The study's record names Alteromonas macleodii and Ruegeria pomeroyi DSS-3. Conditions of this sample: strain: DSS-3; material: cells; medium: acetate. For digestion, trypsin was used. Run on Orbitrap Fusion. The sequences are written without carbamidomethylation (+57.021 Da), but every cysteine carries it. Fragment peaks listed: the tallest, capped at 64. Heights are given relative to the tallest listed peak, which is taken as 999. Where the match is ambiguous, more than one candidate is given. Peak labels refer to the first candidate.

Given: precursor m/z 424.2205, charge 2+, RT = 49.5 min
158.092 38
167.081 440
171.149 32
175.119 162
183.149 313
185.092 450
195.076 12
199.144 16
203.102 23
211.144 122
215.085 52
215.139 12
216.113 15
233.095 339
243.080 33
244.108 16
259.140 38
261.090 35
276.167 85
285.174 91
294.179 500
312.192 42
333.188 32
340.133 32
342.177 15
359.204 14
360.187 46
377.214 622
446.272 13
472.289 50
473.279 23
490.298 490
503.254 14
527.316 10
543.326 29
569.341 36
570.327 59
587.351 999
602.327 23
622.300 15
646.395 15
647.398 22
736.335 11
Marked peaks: 175.12 [y1 +R] | 276.17 [y2 +T] | 377.21 [y3 +T] | 490.30 [y4 +L] | 587.35 [y5 +P] | 294.18 [y5++] | 261.09 [b2 +EM] | 158.09 [y1-NH3] | 259.14 [y2-NH3] | 359.20 [y3-H2O] | 360.19 [y3-NH3] | 472.29 [y4-H2O] | 569.34 [y5-H2O] | 570.33 [y5-NH3] | 285.17 [y5-H2O++] | 243.08 [b2-H2O] | 340.13 [b3-H2O] | 233.10 [a2] | 183.15 [internal-PL-CO] | 185.09 [internal-TT-H2O] | 203.10 [internal-TT] | 211.14 [internal-PL] | 215.14 [internal-LT] | 312.19 [internal-PLT]
Putative peptide: EMPLTTR
P(correct): 0.99
Chemical formula: C35H62N10O12S | Calculated mass: 846.4269 Da | Error: -0.6 ppm | Cleavages seen: 5 of 6 | Protein: Uracil phosphoribosyltransferase (upp, Q5LPC2) | Organism: Ruegeria pomeroyi | Precursor neutral mass: 846.426 Da